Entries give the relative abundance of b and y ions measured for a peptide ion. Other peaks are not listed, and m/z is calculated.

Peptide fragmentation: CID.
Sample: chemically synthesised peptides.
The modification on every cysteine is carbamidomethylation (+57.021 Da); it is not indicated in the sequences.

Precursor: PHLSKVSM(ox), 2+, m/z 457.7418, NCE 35
166.053: 17.0 "y1"
235.119: 98.0 "b2"
253.085: 8.0 "y2"
340.686: 1.0 "y6 2+"
348.203: 9.0 "b3"
352.154: 4.0 "y3"
375.219: 5.0 "b7 2+"
409.215: 100.0 "y7 2+"
435.235: 4.0 "b4"
480.249: 4.0 "y4"
563.330: 3.0 "b5"
567.281: 35.0 "y5"
662.398: 9.0 "b6"
680.365: 92.0 "y6"
749.430: 7.0 "b7"
817.424: 3.0 "y7"

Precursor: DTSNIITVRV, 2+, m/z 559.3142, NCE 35
474.303: 64.0 "y4"
501.801: 77.0 "y9 2+"
531.241: 50.0 "b5"
587.388: 100.0 "y5"
644.325: 28.0 "b6"
700.472: 13.0 "y6"
745.373: 7.0 "b7"
814.515: 6.0 "y7"
844.441: 17.0 "b8"
901.547: 10.0 "y8"
1000.542: 3.0 "b9"

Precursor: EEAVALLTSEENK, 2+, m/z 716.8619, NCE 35
259.092: 2.0 "b2"
261.156: 4.0 "y2"
330.130: 7.0 "b3"
390.198: 6.0 "y3"
429.198: 7.0 "b4"
500.235: 8.0 "b5"
502.767: 1.0 "y9 2+"
519.241: 37.0 "y4"
552.301: 4.0 "y10 2+"
587.819: 2.0 "y11 2+"
606.273: 44.0 "y5"
613.319: 24.0 "b6"
652.341: 8.0 "y12 2+"
707.321: 100.0 "y6"
726.403: 11.0 "b7"
820.405: 70.0 "y7"
827.451: 19.0 "b8"
914.483: 7.0 "b9"
933.489: 43.0 "y8"
1004.526: 72.0 "y9"
1043.526: 9.0 "b10"
1103.594: 16.0 "y10"
1172.568: 8.0 "b11"
1174.631: 10.0 "y11"
1286.611: 6.0 "b12"

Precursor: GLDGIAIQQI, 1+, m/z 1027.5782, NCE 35
388.219: 15.0 "y3"
456.245: 7.0 "b5"
501.303: 12.0 "y4"
527.282: 26.0 "b6"
572.340: 21.0 "y5"
640.366: 66.0 "b7"
685.424: 3.0 "y6"
742.446: 8.0 "y7"
768.425: 56.0 "b8"
857.473: 11.0 "y8"
896.484: 100.0 "b9"

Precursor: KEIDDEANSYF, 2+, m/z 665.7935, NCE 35
329.150: 43.6 "y2"
371.229: 12.9 "b3"
416.182: 12.9 "y3"
486.256: 9.7 "b4"
501.722: 25.8 "b9 2+"
530.225: 14.5 "y4"
583.254: 100.0 "b10 2+"
601.283: 37.1 "b5"
730.325: 33.9 "b6"
801.362: 27.4 "b7"
845.331: 4.8 "y7"
915.405: 41.9 "b8"
960.358: 9.7 "y8"
1002.437: 93.6 "b9"
1073.442: 3.2 "y9"
1165.501: 96.8 "b10"

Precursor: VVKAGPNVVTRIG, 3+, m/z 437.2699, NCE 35
173.116: 10.0 "y3 2+"
189.123: 1.0 "y2"
199.144: 13.0 "b2"
228.152: 2.0 "b5 2+"
273.174: 8.0 "y5 2+"
276.679: 1.0 "b6 2+"
322.708: 4.0 "y6 2+"
327.239: 5.0 "b3"
333.700: 3.0 "b7 2+"
345.224: 3.0 "y3"
379.730: 4.0 "y7 2+"
383.235: 24.0 "b8 2+"
398.276: 2.0 "b4"
428.256: 17.0 "y8 2+"
446.272: 30.0 "y4"
455.298: 4.0 "b5"
456.767: 1.0 "y9 2+"
483.293: 3.0 "b10 2+"
492.285: 5.0 "y10 2+"
545.341: 36.0 "y5"
552.350: 2.0 "b6"
556.333: 100.0 "y11 2+"
561.343: 5.0 "b11 2+"
605.867: 18.0 "y12 2+"
617.885: 22.0 "b12 2+"
644.409: 4.0 "y6"
666.393: 10.0 "b7"
765.462: 9.0 "b8"

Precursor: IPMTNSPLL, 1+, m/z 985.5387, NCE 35
342.239: 14.0 "y3"
429.271: 7.0 "y4"
443.232: 5.0 "b4"
543.314: 1.0 "y5"
557.275: 16.0 "b5"
644.361: 68.0 "y6"
741.360: 13.0 "b7"
775.402: 6.0 "y7"
854.444: 100.0 "b8"
872.455: 43.0 "y8"

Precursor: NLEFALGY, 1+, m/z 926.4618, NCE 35
352.187: 2.0 "y3"
357.177: 4.0 "b3"
423.224: 1.0 "y4"
504.245: 7.0 "b4"
570.292: 12.0 "y5"
575.282: 25.0 "b5"
688.366: 100.0 "b6"
699.335: 7.0 "y6"
745.388: 48.0 "b7"
812.419: 4.0 "y7"

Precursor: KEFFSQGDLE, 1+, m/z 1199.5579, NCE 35
405.213: 2.0 "b3"
552.282: 8.0 "b4"
561.251: 3.0 "y5"
639.314: 8.0 "b5"
648.284: 9.0 "y6"
767.372: 18.0 "b6"
795.352: 11.0 "y7"
824.394: 9.0 "b7"
939.421: 100.0 "b8"
942.420: 9.0 "y8"
1052.505: 83.0 "b9"
1071.463: 5.0 "y9"

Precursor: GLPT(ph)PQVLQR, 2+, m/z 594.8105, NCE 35
303.178: 1.0 "y2"
416.262: 3.0 "y3"
461.231: 13.0 "y7 2+"
509.758: 100.0 "y8 2+"
515.330: 1.0 "y4"
546.232: 22.0 "b5"
566.300: 5.0 "y9 2+"
740.441: 6.0 "y6"
1018.508: 2.0 "y8"

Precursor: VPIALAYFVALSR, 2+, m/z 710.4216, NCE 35
262.151: 7.3 "y2"
310.213: 7.3 "b3"
375.235: 19.5 "y3"
381.250: 14.6 "b4"
428.240: 4.9 "y7 2+"
446.272: 29.3 "y4"
494.334: 21.9 "b5"
520.300: 12.2 "y9 2+"
545.341: 29.3 "y5"
555.819: 4.9 "y10 2+"
565.371: 46.3 "b6"
612.361: 14.6 "y11 2+"
660.887: 29.3 "y12 2+"
692.409: 82.9 "y6"
728.434: 17.1 "b7"
855.472: 92.7 "y7"
875.503: 19.5 "b8"
926.509: 100.0 "y8"
974.571: 17.1 "b9"
1039.594: 43.9 "y9"
1045.608: 14.6 "b10"
1110.631: 43.9 "y10"
1158.692: 9.8 "b11"
1223.715: 17.1 "y11"
1245.724: 9.8 "b12"

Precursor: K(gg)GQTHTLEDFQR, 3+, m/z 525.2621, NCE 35
175.119: 5.0 "y1"
225.627: 3.0 "y3 2+"
265.140: 1.0 "b4 2+"
283.140: 3.0 "y4 2+"
300.167: 9.0 "b2"
303.178: 6.0 "y2"
333.670: 28.0 "b5 2+"
347.661: 6.0 "y5 2+"
384.193: 47.0 "b6 2+"
404.203: 11.0 "y6 2+"
428.225: 9.0 "b3"
440.735: 41.0 "b7 2+"
450.246: 67.0 "y3"
454.727: 10.0 "y7 2+"
505.257: 40.0 "b8 2+"
529.273: 4.0 "b4"
562.770: 52.0 "b9 2+"
565.273: 71.0 "y4"
573.781: 9.0 "y9 2+"
636.304: 9.0 "b10 2+"
637.810: 8.0 "y10 2+"
666.332: 64.0 "b5"
694.315: 100.0 "y5"
700.334: 9.0 "b11 2+"
767.379: 4.0 "b6"
807.400: 44.0 "y6"
880.464: 3.0 "b7"
908.447: 26.0 "y7"

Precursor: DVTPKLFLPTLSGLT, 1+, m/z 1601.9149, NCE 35
541.298: 9.8 "b5"
654.382: 21.9 "b6"
688.388: 36.6 "y7"
801.472: 56.1 "y8"
914.535: 100.0 "b8"
948.540: 4.9 "y9"
1011.587: 19.5 "b9"
1061.624: 7.3 "y10"
1112.635: 9.8 "b10"
1189.719: 9.8 "y11"
1225.719: 34.2 "b11"
1286.772: 48.8 "y12"
1312.751: 14.6 "b12"
1369.773: 9.8 "b13"
1387.820: 21.9 "y13"
1482.857: 21.9 "b14"
1486.888: 19.5 "y14"